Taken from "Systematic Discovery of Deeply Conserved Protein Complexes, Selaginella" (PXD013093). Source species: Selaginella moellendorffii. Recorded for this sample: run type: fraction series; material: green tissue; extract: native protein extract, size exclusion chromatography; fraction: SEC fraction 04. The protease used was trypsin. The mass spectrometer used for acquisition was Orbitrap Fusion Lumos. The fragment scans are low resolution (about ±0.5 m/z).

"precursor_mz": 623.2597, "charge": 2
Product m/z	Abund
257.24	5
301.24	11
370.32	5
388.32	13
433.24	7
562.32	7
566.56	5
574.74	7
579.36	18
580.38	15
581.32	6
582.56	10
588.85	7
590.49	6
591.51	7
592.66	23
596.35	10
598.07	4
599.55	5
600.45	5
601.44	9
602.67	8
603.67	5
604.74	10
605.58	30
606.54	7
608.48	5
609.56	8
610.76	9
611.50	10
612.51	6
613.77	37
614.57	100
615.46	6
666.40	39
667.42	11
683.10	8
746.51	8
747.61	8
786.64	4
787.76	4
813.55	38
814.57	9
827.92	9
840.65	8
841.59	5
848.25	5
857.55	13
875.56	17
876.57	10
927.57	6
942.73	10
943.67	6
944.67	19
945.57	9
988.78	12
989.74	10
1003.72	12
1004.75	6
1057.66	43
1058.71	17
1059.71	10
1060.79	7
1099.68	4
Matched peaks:
433.24	b4
579.36	y5
580.38	b5
581.32	b5 iso1
614.57	precursor-H2O^2+
666.40	y6
667.42	b6
813.55	y7
814.57	y7 iso1
1057.66	y9
1058.71	y9 iso1
1099.68	b10
Interpretation: TSDEFSTDSEK
Confidence in the match: 0.99
Other possibilities: none found
Molecular formula: C50H76N12O25
Mass error: +0.3 ppm
Bond coverage: 5 of 10
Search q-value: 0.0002
Protein match: Uncharacterized protein (SELMODRAFT_444666, D8SBY8)
Residues: 103-113
Neutral mass: 1244.505 Da